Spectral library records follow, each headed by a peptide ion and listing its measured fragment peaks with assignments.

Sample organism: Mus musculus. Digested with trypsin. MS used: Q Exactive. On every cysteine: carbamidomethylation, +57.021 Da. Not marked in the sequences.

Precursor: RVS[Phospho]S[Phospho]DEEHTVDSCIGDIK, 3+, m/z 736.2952
mz = 120.080 rel_int = 13.8 annotation = b2-NH3++
mz = 129.102 rel_int = 78.6 annotation = y1-H2O+
mz = 130.086 rel_int = 42.6 annotation = y1-NH3+
mz = 133.043 rel_int = 7.2 annotation = Imm-C(cam)
mz = 136.061 rel_int = 55.6
mz = 136.075 rel_int = 6.0
mz = 147.113 rel_int = 64.4 annotation = y1+
mz = 152.056 rel_int = 13.5
mz = 156.076 rel_int = 12.3
mz = 159.112 rel_int = 11.0
mz = 166.072 rel_int = 13.4
mz = 173.128 rel_int = 13.8 annotation = internal-TV-CO
mz = 175.119 rel_int = 17.5
mz = 183.149 rel_int = 21.9
mz = 201.123 rel_int = 5.9 annotation = internal-TV
mz = 211.144 rel_int = 29.4
mz = 213.086 rel_int = 6.8
mz = 226.118 rel_int = 6.1
mz = 242.186 rel_int = 16.1 annotation = y2-H2O+
mz = 244.164 rel_int = 10.4
mz = 248.070 rel_int = 7.1 annotation = internal-SC
mz = 256.176 rel_int = 51.1 annotation = b2+
mz = 260.197 rel_int = 100.0 annotation = y2+
mz = 267.110 rel_int = 12.5 annotation = internal-EH
mz = 325.197 rel_int = 18.2 annotation = b3-H3PO4+
mz = 432.245 rel_int = 21.6 annotation = y4+
mz = 438.704 rel_int = 6.2
mz = 452.700 rel_int = 14.8
mz = 472.253 rel_int = 6.3
mz = 494.220 rel_int = 18.9
mz = 501.688 rel_int = 13.4 annotation = b8-H3PO4++
mz = 503.223 rel_int = 12.0
mz = 509.245 rel_int = 28.8
mz = 513.242 rel_int = 15.1
mz = 526.225 rel_int = 37.5
mz = 533.199 rel_int = 6.4
mz = 543.207 rel_int = 6.2
mz = 552.211 rel_int = 12.1 annotation = b9-H3PO4++
mz = 607.222 rel_int = 11.4 annotation = b5-H3PO4+
mz = 610.277 rel_int = 14.3
mz = 613.798 rel_int = 6.7 annotation = y11-H2O++
mz = 614.296 rel_int = 14.1
mz = 622.805 rel_int = 6.7 annotation = y11++
mz = 631.294 rel_int = 12.7
mz = 638.293 rel_int = 15.4
mz = 659.260 rel_int = 6.5 annotation = b11-H3PO4++
mz = 664.974 rel_int = 14.8
mz = 670.984 rel_int = 21.8
mz = 687.837 rel_int = 16.7
mz = 724.339 rel_int = 13.2
mz = 739.337 rel_int = 11.6
mz = 767.336 rel_int = 36.0
mz = 768.329 rel_int = 13.5
mz = 792.393 rel_int = 29.1 annotation = y7+
mz = 865.305 rel_int = 21.4 annotation = b7-H3PO4+
mz = 867.361 rel_int = 23.0
mz = 876.372 rel_int = 19.1
mz = 904.398 rel_int = 6.3
mz = 907.419 rel_int = 33.4 annotation = y8+
mz = 922.394 rel_int = 7.0
mz = 925.365 rel_int = 11.4 annotation = b16-H3PO4++
mz = 1006.487 rel_int = 28.5 annotation = y9+
mz = 1051.451 rel_int = 36.9
mz = 1107.540 rel_int = 34.2 annotation = y10+
Assignment confidence: almost certain, 99%

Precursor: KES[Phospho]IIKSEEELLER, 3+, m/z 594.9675
mz = 120.080 rel_int = 6.9
mz = 129.102 rel_int = 100.0
mz = 136.062 rel_int = 18.4
mz = 141.102 rel_int = 2.2
mz = 152.056 rel_int = 9.3
mz = 155.118 rel_int = 2.4
mz = 173.129 rel_int = 2.0
mz = 175.119 rel_int = 38.7 annotation = y1+
mz = 189.086 rel_int = 7.2 annotation = internal-SE-CO
mz = 195.112 rel_int = 3.7
mz = 199.071 rel_int = 2.3 annotation = internal-SE-H2O
mz = 199.181 rel_int = 2.1
mz = 201.123 rel_int = 3.7
mz = 213.122 rel_int = 3.9
mz = 217.081 rel_int = 8.4 annotation = internal-SE
mz = 240.134 rel_int = 13.7 annotation = b2-H2O+
mz = 241.081 rel_int = 3.6
mz = 241.118 rel_int = 3.1 annotation = b2-NH3+
mz = 242.185 rel_int = 3.2 annotation = internal-IK
mz = 243.133 rel_int = 7.0 annotation = internal-EL
mz = 258.144 rel_int = 19.2 annotation = b2+
mz = 266.150 rel_int = 9.7
mz = 268.201 rel_int = 2.1
mz = 284.161 rel_int = 2.0
mz = 287.134 rel_int = 3.3 annotation = y2-NH3+
mz = 294.145 rel_int = 2.2
mz = 296.195 rel_int = 5.9
mz = 304.161 rel_int = 13.0 annotation = y2+
mz = 309.155 rel_int = 2.4
mz = 310.138 rel_int = 2.3
mz = 312.049 rel_int = 2.5
mz = 312.155 rel_int = 7.5
mz = 327.166 rel_int = 8.6 annotation = b3-H3PO4+
mz = 355.068 rel_int = 2.8
mz = 357.067 rel_int = 7.7
mz = 395.227 rel_int = 2.2
mz = 400.220 rel_int = 2.9 annotation = y3-NH3+
mz = 408.116 rel_int = 2.0 annotation = b3-NH3+
mz = 412.255 rel_int = 3.4
mz = 417.246 rel_int = 23.4 annotation = y3+
mz = 423.224 rel_int = 9.1
mz = 440.252 rel_int = 8.5 annotation = b4-H3PO4+
mz = 513.304 rel_int = 2.3 annotation = y4-NH3+
mz = 525.340 rel_int = 2.9
mz = 530.328 rel_int = 30.8 annotation = y4+
mz = 536.310 rel_int = 2.3
mz = 553.335 rel_int = 13.0 annotation = b5-H3PO4+
mz = 566.798 rel_int = 7.0 annotation = y9++
mz = 588.262 rel_int = 2.0
mz = 603.257 rel_int = 2.1
mz = 641.367 rel_int = 2.9 annotation = y5-H2O+
mz = 651.319 rel_int = 3.2 annotation = b5+
mz = 659.372 rel_int = 27.4 annotation = y5+
mz = 680.341 rel_int = 2.5
mz = 714.394 rel_int = 2.6 annotation = y12-H3PO4++
mz = 770.406 rel_int = 9.0 annotation = y6-H2O+
mz = 778.914 rel_int = 3.1 annotation = y13-H3PO4++
mz = 788.414 rel_int = 34.1 annotation = y6+
mz = 793.433 rel_int = 2.3
mz = 899.437 rel_int = 2.3 annotation = y7-H2O+
mz = 917.458 rel_int = 21.8 annotation = y7+
mz = 986.477 rel_int = 8.7 annotation = y8-H2O+
mz = 1004.487 rel_int = 48.4 annotation = y8+
mz = 1132.587 rel_int = 14.1 annotation = y9+
Assignment confidence: almost certain, 99%